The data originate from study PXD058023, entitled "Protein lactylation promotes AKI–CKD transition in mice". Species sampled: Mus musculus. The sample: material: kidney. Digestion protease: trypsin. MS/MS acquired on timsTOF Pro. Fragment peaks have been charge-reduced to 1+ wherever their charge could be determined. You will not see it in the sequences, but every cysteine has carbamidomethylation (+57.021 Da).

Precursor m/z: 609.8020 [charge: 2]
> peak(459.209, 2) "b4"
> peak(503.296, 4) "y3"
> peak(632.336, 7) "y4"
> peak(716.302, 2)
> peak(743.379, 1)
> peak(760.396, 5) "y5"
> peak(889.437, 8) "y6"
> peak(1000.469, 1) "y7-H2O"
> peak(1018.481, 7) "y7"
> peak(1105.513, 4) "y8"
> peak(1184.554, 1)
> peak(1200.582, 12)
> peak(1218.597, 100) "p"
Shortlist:
* LSEEQENK(hib)R, 0.70
* VTEEGAELSQR, 0.20